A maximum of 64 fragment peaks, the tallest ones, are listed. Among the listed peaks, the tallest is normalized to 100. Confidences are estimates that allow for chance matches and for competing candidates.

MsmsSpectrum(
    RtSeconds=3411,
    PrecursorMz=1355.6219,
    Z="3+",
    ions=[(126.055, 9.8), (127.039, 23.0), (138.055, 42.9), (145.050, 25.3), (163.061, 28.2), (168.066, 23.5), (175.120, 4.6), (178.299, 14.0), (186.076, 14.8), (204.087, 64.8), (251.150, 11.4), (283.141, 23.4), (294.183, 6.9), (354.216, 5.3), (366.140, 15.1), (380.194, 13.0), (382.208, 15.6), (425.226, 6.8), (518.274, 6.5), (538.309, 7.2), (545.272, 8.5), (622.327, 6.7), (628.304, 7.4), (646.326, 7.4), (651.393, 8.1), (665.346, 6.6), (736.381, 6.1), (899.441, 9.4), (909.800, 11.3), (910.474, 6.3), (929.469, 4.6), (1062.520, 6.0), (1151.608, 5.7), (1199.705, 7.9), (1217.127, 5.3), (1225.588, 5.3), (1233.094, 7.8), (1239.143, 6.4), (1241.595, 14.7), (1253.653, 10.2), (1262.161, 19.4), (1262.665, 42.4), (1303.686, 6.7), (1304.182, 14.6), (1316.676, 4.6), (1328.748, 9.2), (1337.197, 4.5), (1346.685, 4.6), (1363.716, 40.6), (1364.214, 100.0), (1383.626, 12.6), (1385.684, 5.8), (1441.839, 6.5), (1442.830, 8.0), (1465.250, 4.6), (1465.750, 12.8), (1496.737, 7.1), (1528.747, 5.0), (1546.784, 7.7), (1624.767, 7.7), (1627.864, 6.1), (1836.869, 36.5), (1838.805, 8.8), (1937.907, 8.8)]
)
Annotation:
- 138.055: HexNAc fragment
- 168.066: HexNAc-2H2O
- 186.076: HexNAc-H2O
- 204.087: HexNAc
- 251.150: b2
- 294.183: y2
- 366.140: HexHexNAc
- 380.194: b3
- 425.226: y3
- 538.309: y4
- 622.327: b5
- 651.393: y5
- 1199.705: y10
- 1262.161: Y0^2+
- 1262.665: Y0^2+ iso1
- 1328.748: y11
- 1363.716: Y1^2+
- 1364.214: Y1^2+ iso1
- 1441.839: y12
- 1465.250: Y2^2+
- 1465.750: Y2^2+ iso1
Shortlist: {"LHELEN[Glycan:HexNAc2Hex7]C[Carbamidomethyl]SVIEGHLQILLMFK as its M+1 isotope": 0.90}
Formula: C171H279N31O77S2
Calculated mass: 4062.8311 Da
Explained intensity: 52%
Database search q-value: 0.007
Protein: Insulin receptor (INSR, P06213)
Protein positions: 47-67
Observed mass: 4063.844 Da (M+1 peak)
Order not fixed by the main ion series: L1-H2, L4-E5, N6-V9, G12-I16, F20-K21

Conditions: The sample was obtained from Homo sapiens. The sample: strain: HepG2; material: cells; genotype: ectopic expression of FLAG-tagged insulin receptor; extract: anti-FLAG immunoprecipitation of insulin receptor, on-bead trypsin digest. Enzymatic digestion was performed using trypsin. For these measurements the instrument was Orbitrap Fusion Lumos and fragmentation was done by HCD.